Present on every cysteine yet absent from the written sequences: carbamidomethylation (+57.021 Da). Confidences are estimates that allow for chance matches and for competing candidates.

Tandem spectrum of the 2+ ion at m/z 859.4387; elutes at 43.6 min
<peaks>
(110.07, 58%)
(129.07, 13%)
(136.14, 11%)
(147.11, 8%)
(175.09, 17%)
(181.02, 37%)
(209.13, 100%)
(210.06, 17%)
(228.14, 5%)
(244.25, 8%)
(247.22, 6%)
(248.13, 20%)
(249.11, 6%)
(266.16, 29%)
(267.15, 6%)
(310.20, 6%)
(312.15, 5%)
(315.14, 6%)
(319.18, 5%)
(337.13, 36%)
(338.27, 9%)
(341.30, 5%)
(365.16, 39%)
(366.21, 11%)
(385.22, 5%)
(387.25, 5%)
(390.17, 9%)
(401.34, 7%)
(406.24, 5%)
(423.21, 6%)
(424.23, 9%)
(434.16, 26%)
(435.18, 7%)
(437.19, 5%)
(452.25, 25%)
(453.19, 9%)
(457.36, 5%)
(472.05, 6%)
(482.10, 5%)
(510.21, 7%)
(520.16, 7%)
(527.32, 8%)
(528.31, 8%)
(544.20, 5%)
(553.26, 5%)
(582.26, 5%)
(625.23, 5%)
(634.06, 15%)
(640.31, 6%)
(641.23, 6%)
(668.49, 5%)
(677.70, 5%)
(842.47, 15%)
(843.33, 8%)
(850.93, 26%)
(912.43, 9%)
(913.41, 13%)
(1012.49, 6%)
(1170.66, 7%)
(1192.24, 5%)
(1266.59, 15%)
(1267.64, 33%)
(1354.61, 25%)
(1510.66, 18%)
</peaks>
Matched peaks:
175.09	y1
181.02	a2
209.13	b2
248.13	b3-H2O
266.16	b3
337.13	a4
365.16	b4
366.21	b4 iso1
390.17	y3
424.23	a5
434.16	b5-H2O
452.25	b5
453.19	b5 iso1
510.21	y4-NH3
527.32	y4
634.06	y12++
640.31	y5
912.43	y8
1266.59	y12
Best candidate: HAGVSPGTVSNALHNTR
Match confidence: 99%
Also possible: none found
PTMs: none
Formula: C71H116N26O24
Monoisotopic mass: 1716.8656 Da
Matched intensity: 50%
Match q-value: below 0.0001
Measured neutral mass: 1716.863 Da
Order taken from the database: H1-A2, P6-V9, S10-A12, N15-T16

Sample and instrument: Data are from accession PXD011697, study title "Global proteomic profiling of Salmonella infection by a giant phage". Sample from Salmonella phage SPN3US. The sample: material: cells; medium: M9CA medium with glucose. The enzyme used for digestion was trypsin. Instrument | Orbitrap Fusion Lumos. MS2 resolution: low (0.5 m/z tolerance).